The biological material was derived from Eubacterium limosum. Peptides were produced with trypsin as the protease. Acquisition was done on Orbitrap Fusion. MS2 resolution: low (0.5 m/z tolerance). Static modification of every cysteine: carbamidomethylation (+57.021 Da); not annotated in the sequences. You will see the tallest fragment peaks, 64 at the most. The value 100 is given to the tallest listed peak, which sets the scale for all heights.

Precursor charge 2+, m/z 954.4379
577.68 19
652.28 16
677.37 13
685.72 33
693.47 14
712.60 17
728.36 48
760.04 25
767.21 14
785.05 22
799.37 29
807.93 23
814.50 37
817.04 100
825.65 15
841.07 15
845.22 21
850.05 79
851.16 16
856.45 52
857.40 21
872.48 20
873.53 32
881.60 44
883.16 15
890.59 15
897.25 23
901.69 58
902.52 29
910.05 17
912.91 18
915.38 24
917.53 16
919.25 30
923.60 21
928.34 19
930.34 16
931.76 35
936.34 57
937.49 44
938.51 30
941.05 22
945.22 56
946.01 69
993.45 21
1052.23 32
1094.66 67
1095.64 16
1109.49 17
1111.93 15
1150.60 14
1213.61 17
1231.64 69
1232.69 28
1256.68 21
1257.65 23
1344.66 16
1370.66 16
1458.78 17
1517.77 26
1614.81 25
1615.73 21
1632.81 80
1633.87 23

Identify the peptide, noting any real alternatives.
- GYTQNLHTHGFNFDEK [very strong, 99%]

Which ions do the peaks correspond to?
652.28 [y5+], 799.37 [y6+], 856.45 [y7+], 993.45 [y8+], 1094.66 [y9+], 1231.64 [y10+], 1344.66 [y11+], 1458.78 [y12+], 677.37 [b6+], 814.50 [b7+], 915.38 [b8+], 1109.49 [b10+], 1256.68 [b11+], 1370.66 [b12+], 1517.77 [b13+], 1632.81 [b14+], 817.04 [b14++], 881.60 [b15++], 1213.61 [y10-H2O+], 1614.81 [b14-H2O+], 945.22 [precursor-H2O++], 857.40 [y7+ isotope], 1095.64 [y9+ isotope], 1232.69 [y10+ isotope], 1633.87 [b14+ isotope]

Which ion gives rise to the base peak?
The m/z 817.04 peak is b14++, meaning the first 14 residues (GYTQNLHTHGFNFD), charge 2+.

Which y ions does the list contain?
y5, y6, y7, y8, y9, y10, y11 and y12.

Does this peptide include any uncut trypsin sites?
No, none.

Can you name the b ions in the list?
b6, b7, b8, b10, b11, b12, b13, b14 and b15.